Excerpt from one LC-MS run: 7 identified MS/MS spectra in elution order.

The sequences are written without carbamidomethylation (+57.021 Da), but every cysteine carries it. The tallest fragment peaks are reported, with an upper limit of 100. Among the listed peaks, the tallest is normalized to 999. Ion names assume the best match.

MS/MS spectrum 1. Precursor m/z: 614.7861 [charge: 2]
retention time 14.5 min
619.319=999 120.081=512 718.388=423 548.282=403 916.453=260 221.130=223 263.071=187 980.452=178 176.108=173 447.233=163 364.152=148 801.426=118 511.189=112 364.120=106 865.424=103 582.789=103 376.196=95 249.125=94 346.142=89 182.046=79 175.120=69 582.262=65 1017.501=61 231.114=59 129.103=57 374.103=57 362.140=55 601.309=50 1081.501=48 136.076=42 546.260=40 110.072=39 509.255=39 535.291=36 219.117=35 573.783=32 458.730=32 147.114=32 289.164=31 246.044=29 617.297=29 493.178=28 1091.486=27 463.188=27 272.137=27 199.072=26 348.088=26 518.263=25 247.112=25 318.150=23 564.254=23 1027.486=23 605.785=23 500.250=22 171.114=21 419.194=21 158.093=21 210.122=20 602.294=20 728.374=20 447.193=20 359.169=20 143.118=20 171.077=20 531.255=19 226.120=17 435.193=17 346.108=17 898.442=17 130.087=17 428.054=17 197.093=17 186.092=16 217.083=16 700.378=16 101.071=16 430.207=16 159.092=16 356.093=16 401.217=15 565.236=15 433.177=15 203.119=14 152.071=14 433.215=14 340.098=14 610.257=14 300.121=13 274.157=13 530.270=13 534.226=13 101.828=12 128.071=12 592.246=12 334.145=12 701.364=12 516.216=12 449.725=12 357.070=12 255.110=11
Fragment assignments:
m/z 175.120: y_1+ +R
m/z 289.164: y_2+ +N
m/z 376.196: y_3+ +S
m/z 447.233: y_4+ +A
m/z 548.282: y_5+ +T
m/z 619.319: y_6+ +A
m/z 718.388: y_7+ +V
m/z 865.424: y_8+ +M[+15.9949]
m/z 433.215: y_8++
m/z 980.452: y_9+ +D
m/z 1081.501: y_10+ +T
m/z 249.125: b_2+ +FT
m/z 364.152: b_3+ +D
m/z 511.189: b_4+ +M[+15.9949]
m/z 610.257: b_5+ +V
m/z 158.093: y_1-NH3+
m/z 272.137: y_2-NH3+
m/z 359.169: y_3-NH3+
m/z 430.207: y_4-NH3+
m/z 530.270: y_5-H2O+
m/z 531.255: y_5-NH3+
m/z 601.309: y_6-H2O+
m/z 602.294: y_6-NH3+
m/z 700.378: y_7-H2O+
m/z 701.364: y_7-NH3+
m/z 801.426: y_8-CH4SO+
m/z 401.217: y_8-CH4SO++
m/z 916.453: y_9-CH4SO+
m/z 1017.501: y_10-CH4SO+
m/z 231.114: b_2-H2O+
m/z 346.142: b_3-H2O+
m/z 447.193: b_4-CH4SO+
m/z 493.178: b_4-H2O+
m/z 546.260: b_5-CH4SO+
m/z 592.246: b_5-H2O+
m/z 617.297: b_6-CH4SO+
m/z 221.130: a_2+
m/z 582.262: a_5+
m/z 582.789: prec-CH4SO++
m/z 605.785: prec-H2O++
m/z 143.118: int VA-CO
m/z 171.114: int VA
m/z 199.072: int TD-H2O
m/z 217.083: int TD
m/z 219.117: int M[+15.9949]V-CO
m/z 247.112: int M[+15.9949]V
m/z 263.071: int DM[+15.9949]
m/z 318.150: int M[+15.9949]VA
m/z 346.108: int TDM[+15.9949]-H2O
m/z 362.140: int DM[+15.9949]V
m/z 364.120: int TDM[+15.9949]
m/z 433.177: int DM[+15.9949]VA
m/z 463.188: int TDM[+15.9949]V
m/z 120.081: imm(F)
Shortlist:
  FTDM[+15.9949]VATASNR: 0.99

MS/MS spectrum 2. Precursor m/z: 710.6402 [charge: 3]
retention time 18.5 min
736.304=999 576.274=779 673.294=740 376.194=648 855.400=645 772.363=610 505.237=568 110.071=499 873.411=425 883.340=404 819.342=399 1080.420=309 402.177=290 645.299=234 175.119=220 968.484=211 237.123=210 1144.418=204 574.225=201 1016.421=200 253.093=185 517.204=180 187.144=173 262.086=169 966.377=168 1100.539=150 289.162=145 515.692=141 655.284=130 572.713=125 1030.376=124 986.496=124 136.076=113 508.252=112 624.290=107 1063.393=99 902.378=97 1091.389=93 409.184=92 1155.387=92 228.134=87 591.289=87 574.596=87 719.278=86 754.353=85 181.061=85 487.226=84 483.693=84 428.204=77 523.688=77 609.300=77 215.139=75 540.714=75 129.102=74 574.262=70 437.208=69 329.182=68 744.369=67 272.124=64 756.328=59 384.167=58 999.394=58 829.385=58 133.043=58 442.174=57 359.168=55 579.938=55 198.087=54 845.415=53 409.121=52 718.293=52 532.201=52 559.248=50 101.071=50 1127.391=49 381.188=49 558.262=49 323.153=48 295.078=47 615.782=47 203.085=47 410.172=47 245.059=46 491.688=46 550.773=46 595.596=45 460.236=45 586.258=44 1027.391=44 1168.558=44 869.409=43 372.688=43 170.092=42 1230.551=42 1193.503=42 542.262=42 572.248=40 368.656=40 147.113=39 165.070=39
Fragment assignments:
m/z 175.119: y_1+ +R
m/z 289.162: y_2+ +N
m/z 376.194: y_3+ +S
m/z 505.237: y_4+ +E
m/z 576.274: y_5+ +A
m/z 736.304: y_6+ +C
m/z 368.656: y_6++
m/z 883.340: y_7+ +M[+15.9949]
m/z 442.174: y_7++
m/z 1030.376: y_8+ +M[+15.9949]
m/z 515.692: y_8++
m/z 1144.418: y_9+ +N
m/z 572.713: y_9++
m/z 402.177: b_3+ +TYH
m/z 517.204: b_4+ +D
m/z 574.225: b_5+ +G
m/z 673.294: b_6+ +V
m/z 772.363: b_7+ +V
m/z 873.411: b_8+ +T
m/z 437.208: b_8++
m/z 986.496: b_9+ +I
m/z 1100.539: b_10+ +N
m/z 550.773: b_10++
m/z 624.290: b_11++ +M[+15.9949]
m/z 359.168: y_3-NH3+
m/z 487.226: y_4-H2O+
m/z 558.262: y_5-H2O+
m/z 559.248: y_5-NH3+
m/z 718.293: y_6-H2O+
m/z 719.278: y_6-NH3+
m/z 819.342: y_7-CH4SO+
m/z 410.172: y_7-CH4SO++
m/z 966.377: y_8-CH4SO+
m/z 483.693: y_8-CH4SO++
m/z 1080.420: y_9-CH4SO+
m/z 1127.391: y_9-NH3+
m/z 540.714: y_9-CH4SO++
m/z 1193.503: y_10-CH4SO+
m/z 384.167: b_3-H2O+
m/z 655.284: b_6-H2O+
m/z 754.353: b_7-H2O+
m/z 855.400: b_8-H2O+
m/z 428.204: b_8-H2O++
m/z 968.484: b_9-H2O+
m/z 542.262: b_10-NH3++
m/z 1230.551: b_11-NH3+
m/z 615.782: b_11-NH3++
m/z 237.123: a_2+
m/z 645.299: a_6+
m/z 744.369: a_7+
m/z 845.415: a_8+
m/z 187.144: int TI-CO
m/z 215.139: int TI
m/z 228.134: int IN
m/z 253.093: int HD
m/z 262.086: int NM[+15.9949]
m/z 272.124: int DGV
m/z 295.078: int M[+15.9949]M[+15.9949]
m/z 329.182: int TIN
m/z 409.121: int NM[+15.9949]M[+15.9949]
m/z 409.184: int HDGV
m/z 110.071: imm(H)
m/z 133.043: imm(C(cam))
m/z 136.076: imm(Y)
Shortlist:
  TYHDGVVTINM[+15.9949]M[+15.9949]CAESNR: 0.99

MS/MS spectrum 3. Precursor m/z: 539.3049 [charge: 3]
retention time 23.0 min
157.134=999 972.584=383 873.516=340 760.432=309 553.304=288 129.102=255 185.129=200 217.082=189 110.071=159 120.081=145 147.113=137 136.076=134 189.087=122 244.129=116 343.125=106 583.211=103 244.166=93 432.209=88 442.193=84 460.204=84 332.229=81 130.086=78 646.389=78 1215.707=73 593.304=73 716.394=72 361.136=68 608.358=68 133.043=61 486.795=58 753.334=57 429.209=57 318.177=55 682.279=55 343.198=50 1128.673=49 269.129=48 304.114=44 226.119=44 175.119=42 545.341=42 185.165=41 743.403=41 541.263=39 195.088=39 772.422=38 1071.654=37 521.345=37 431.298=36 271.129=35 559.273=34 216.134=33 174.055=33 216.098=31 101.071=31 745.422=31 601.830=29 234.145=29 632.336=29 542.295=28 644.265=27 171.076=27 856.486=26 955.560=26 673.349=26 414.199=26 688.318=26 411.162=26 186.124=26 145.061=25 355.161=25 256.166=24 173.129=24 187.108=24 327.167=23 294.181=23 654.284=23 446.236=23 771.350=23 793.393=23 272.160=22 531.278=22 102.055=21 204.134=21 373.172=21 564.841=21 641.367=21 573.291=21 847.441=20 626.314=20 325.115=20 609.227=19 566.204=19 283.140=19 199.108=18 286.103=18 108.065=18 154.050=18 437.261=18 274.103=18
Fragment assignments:
m/z 147.113: y_1+ +K
m/z 332.229: y_3+ +GK
m/z 431.298: y_4+ +V
m/z 545.341: y_5+ +N
m/z 646.389: y_6+ +T
m/z 760.432: y_7+ +N
m/z 873.516: y_8+ +I
m/z 437.261: y_8++
m/z 972.584: y_9+ +V
m/z 486.795: y_9++
m/z 1071.654: y_10+ +V
m/z 1128.673: y_11+ +G
m/z 564.841: y_11++
m/z 1215.707: y_12+ +S
m/z 608.358: y_12++
m/z 716.394: y_14++ +SE
m/z 185.129: b_2+ +AI
m/z 272.160: b_3+ +S
m/z 856.486: b_9+
m/z 129.102: y_1-H2O+
m/z 130.086: y_1-NH3+
m/z 955.560: y_9-NH3+
m/z 626.314: b_7-H2O+
m/z 157.134: a_2+
m/z 244.166: a_3+
m/z 145.061: int SG
m/z 186.124: int GK
m/z 189.087: int SE-CO
m/z 216.098: int NT
m/z 217.082: int SE
m/z 226.119: int SGV-H2O
m/z 244.129: int SGV
m/z 256.166: int GVV
m/z 274.103: int ESG
m/z 286.103: int SES-H2O
m/z 304.114: int SES
m/z 343.198: int SGVV
m/z 361.136: int SESG
m/z 373.172: int ESGV
m/z 429.209: int NTNV
m/z 102.055: imm(E)
Shortlist:
  AISESGVVINTNVGKK: 0.98
Likely interfering peptide: YYCFQGNK [z=2] - y_3+ 318.177, y_4+ 446.236, y_5+ 593.304, y_6+ 753.334

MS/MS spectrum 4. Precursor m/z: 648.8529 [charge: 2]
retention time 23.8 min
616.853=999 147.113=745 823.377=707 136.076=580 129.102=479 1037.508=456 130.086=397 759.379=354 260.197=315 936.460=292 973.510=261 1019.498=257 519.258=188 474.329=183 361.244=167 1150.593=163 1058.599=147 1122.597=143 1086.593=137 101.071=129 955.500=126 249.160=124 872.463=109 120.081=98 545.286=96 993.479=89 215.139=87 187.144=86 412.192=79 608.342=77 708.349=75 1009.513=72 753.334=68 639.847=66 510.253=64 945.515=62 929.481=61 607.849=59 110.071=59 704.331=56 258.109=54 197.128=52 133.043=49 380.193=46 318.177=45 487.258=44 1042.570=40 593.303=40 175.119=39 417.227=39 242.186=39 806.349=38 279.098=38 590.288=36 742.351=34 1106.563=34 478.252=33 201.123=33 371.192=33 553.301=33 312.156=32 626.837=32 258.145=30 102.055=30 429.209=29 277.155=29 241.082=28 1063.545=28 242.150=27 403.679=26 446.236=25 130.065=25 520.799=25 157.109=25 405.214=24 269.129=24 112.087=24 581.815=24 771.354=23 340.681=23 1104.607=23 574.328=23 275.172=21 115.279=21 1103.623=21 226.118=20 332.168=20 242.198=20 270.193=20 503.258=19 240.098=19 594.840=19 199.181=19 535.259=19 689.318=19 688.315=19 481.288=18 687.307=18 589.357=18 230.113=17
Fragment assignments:
m/z 147.113: y_1+ +K
m/z 260.197: y_2+ +I
m/z 361.244: y_3+ +T
m/z 474.329: y_4+ +I
m/z 589.357: y_5+ +D
m/z 270.193: b_2+ +RL
m/z 417.227: b_3+ +M[+15.9949]
m/z 545.286: b_4+ +Q
m/z 708.349: b_5+ +Y
m/z 823.377: b_6+ +D
m/z 412.192: b_6++
m/z 936.460: b_7+ +I
m/z 1037.508: b_8+ +T
m/z 519.258: b_8++
m/z 1150.593: b_9+ +I
m/z 129.102: y_1-H2O+
m/z 130.086: y_1-NH3+
m/z 242.186: y_2-H2O+
m/z 481.288: b_4-CH4SO+
m/z 759.379: b_6-CH4SO+
m/z 806.349: b_6-NH3+
m/z 403.679: b_6-NH3++
m/z 872.463: b_7-CH4SO+
m/z 973.510: b_8-CH4SO+
m/z 1019.498: b_8-H2O+
m/z 510.253: b_8-H2O++
m/z 1086.593: b_9-CH4SO+
m/z 242.198: a_2+
m/z 1009.513: a_8+
m/z 1122.597: a_9+
m/z 616.853: prec-CH4SO++
m/z 639.847: prec-H2O++
m/z 187.144: int IT-CO
m/z 197.128: int IT-H2O
m/z 215.139: int IT
m/z 279.098: int YD
m/z 101.071: imm(Q)
m/z 112.087: imm(R-NH3)
m/z 136.076: imm(Y)
Shortlist:
  RLM[+15.9949]QYDITIK: 0.99

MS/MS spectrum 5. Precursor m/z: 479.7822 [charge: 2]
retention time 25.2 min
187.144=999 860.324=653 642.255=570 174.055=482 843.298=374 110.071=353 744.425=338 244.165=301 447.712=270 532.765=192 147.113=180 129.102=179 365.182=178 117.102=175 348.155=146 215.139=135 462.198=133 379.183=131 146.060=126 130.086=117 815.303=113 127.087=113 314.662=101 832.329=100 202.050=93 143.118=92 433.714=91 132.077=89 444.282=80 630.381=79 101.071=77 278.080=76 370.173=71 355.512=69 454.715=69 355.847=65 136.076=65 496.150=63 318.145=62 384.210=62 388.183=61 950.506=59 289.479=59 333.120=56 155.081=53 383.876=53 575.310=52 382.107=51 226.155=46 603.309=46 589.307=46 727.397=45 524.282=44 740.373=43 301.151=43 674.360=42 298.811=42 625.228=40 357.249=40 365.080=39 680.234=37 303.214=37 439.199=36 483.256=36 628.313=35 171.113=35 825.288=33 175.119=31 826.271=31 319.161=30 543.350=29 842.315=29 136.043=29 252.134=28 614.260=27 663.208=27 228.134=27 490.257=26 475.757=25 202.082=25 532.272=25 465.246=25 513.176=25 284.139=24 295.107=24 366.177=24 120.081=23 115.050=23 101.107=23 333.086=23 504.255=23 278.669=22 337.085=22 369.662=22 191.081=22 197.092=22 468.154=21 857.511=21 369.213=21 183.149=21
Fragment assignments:
m/z 147.113: y_1+ +K
m/z 244.165: y_2+ +P
m/z 357.249: y_3+ +L
m/z 444.282: y_4+ +S
m/z 543.350: y_5+ +V
m/z 630.381: y_6+ +S
m/z 744.425: y_7+ +N
m/z 857.511: y_8+ +L
m/z 215.139: b_2+ +TL
m/z 129.102: y_1-H2O+
m/z 130.086: y_1-NH3+
m/z 226.155: y_2-H2O+
m/z 727.397: y_7-NH3+
m/z 187.144: a_2+
m/z 301.151: int NSV
m/z 388.183: int NSVS
m/z 101.107: imm(K)
Shortlist:
  TLNSVSLPK: 0.99
Likely interfering peptide: RRAEDEHLGILGPPIHANVGDK [z=5] - y_3+ 319.161, y_5+ 532.272, y_6+ 603.309, b_5+ 628.313, y_7+ 740.373, y_9+ 950.506

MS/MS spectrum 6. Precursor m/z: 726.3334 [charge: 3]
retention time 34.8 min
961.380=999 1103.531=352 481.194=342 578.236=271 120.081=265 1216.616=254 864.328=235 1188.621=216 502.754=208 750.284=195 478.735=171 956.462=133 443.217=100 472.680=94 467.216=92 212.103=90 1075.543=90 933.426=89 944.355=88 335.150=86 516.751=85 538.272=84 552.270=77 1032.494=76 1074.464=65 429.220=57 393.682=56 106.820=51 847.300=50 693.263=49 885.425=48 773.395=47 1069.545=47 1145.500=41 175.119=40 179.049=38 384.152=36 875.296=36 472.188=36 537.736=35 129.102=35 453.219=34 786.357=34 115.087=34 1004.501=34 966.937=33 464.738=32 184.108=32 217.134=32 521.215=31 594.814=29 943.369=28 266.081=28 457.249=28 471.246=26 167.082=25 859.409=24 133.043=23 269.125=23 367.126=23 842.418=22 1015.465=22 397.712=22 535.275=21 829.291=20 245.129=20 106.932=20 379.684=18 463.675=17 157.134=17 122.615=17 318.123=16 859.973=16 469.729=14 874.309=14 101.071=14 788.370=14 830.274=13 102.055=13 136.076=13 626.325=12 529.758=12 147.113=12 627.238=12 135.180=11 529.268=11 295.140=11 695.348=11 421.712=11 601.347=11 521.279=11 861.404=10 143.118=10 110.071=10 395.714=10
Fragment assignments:
m/z 175.119: y_1+ +R
m/z 335.150: y_2+ +C
m/z 521.215: y_4+ +GE
m/z 578.236: y_5+ +G
m/z 693.263: y_6+ +D
m/z 750.284: y_7+ +G
m/z 864.328: y_8+ +N
m/z 961.380: y_9+ +P
m/z 481.194: y_9++
m/z 1074.464: y_10+ +L
m/z 537.736: y_10++
m/z 1145.500: y_11+ +A
m/z 966.937: y_18++
m/z 1015.465: y_19++ +P
m/z 245.129: b_2+ +FP
m/z 601.347: b_5+ +SLR
m/z 773.395: b_7+ +GD
m/z 933.426: b_8+ +C
m/z 467.216: b_8++
m/z 1032.494: b_9+ +V
m/z 516.751: b_9++
m/z 1103.531: b_10+ +A
m/z 552.270: b_10++
m/z 1216.616: b_11+ +L
m/z 318.123: y_2-NH3+
m/z 847.300: y_8-NH3+
m/z 943.369: y_9-H2O+
m/z 944.355: y_9-NH3+
m/z 472.188: y_9-H2O++
m/z 472.680: y_9-NH3++
m/z 217.134: a_2+
m/z 1004.501: a_9+
m/z 1075.543: a_10+
m/z 1188.621: a_11+
m/z 184.108: int PN-CO
m/z 212.103: int PN
m/z 269.125: int PNG
m/z 384.152: int PNGD
m/z 626.325: int PSLRGD
m/z 102.055: imm(E)
m/z 120.081: imm(F)
m/z 133.043: imm(C(cam))
Shortlist:
  FPSLRGDCVALPNGDGGECR: 0.99

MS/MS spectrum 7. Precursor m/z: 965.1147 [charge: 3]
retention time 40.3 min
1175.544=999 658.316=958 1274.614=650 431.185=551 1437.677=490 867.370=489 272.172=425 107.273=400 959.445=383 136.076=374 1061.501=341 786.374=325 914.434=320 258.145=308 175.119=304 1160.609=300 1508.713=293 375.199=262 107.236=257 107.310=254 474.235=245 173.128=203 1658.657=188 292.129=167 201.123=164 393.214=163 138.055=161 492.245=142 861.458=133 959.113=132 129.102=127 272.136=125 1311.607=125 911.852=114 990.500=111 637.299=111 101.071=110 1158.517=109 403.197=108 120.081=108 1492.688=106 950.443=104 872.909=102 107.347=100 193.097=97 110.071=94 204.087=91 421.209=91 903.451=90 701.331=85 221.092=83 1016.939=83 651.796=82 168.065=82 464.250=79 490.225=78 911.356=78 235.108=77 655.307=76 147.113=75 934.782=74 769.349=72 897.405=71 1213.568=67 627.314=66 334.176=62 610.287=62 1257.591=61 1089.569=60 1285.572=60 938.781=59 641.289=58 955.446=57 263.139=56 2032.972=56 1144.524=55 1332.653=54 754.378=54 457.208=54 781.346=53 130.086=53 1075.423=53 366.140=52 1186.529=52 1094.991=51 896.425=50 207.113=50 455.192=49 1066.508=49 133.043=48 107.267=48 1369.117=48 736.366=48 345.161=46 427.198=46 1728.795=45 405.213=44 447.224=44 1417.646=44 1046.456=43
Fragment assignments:
m/z 175.119: y_1+ +R
m/z 861.458: y_8+
m/z 990.500: y_9+ +E
m/z 1089.569: y_10+ +V
m/z 1160.609: y_11+ +A
m/z 1332.653: y_13+ +GD
m/z 1492.688: y_14+ +C
m/z 2032.972: y_20+
m/z 1311.607: y_25++
m/z 1369.117: y_26++ +D
m/z 272.136: b_2+ +RD
m/z 345.161: b_5++ +TCR
m/z 431.185: b_7++ +GD
m/z 651.796: b_12++
m/z 701.331: b_13++ +V
m/z 781.346: b_14++ +C
m/z 867.370: b_16++ +GD
m/z 1016.939: b_19++ +AVE
m/z 1094.991: b_21++ +GV
m/z 1144.524: b_22++ +V
m/z 658.316: y_13-NH3++
m/z 1075.423: b_10-NH3+
m/z 1186.529: b_23-NH3++
m/z 959.113: prec-H2O+++
m/z 959.445: prec-NH3+++
m/z 133.043: imm(C(cam))
Shortlist:
  RDTCRGDSGSPLVCGDAVEGVVTWGSR: 0.99

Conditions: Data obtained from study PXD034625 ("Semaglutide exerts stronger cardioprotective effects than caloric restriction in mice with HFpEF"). The sample was obtained from Mus musculus. Experimental condition: material: blood plasma. The digestion used trypsin. Fragmentation mode: HCD.